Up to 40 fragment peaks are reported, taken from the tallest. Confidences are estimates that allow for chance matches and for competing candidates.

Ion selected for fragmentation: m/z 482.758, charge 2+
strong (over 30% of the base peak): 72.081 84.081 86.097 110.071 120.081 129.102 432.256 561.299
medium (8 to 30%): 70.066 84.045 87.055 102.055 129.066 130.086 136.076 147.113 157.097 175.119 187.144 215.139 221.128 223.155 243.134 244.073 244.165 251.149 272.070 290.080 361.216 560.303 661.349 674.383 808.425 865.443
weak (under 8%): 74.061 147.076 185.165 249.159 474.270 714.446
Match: VGFTTTNPK - 0.99
Mods: none; Chemical formula: C43H69N11O14; Calculated mass: 963.5025 Da; Bonds covered: 6 of 8; Protein's organism: Nasonia vitripennis; Precursor neutral mass: 963.501 Da
Matched peaks:
y1 +K	147.113
y2 +P	244.165
y5 +TTN	560.303
y6 +T	661.349
y7 +F	808.425
y8 +G	865.443
b2 +VG	157.097
y1-NH3	130.086
y4-H2O²⁺	221.128
a2	129.102
immonium P	70.066
immonium V	72.081
immonium T	74.061
immonium K-NH3	84.081
immonium N	87.055
immonium F	120.081
Looks chimeric with: EC[+57.0215]LEASVR (2+, m/z 482.23): y1 175.119, b2 290.080, y3 361.216, y4 432.256, y5 561.299, y6 674.383

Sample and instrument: Sample species: Nasonia vitripennis. Peptides were produced with trypsin as the protease. Data were collected on Q Exactive HF.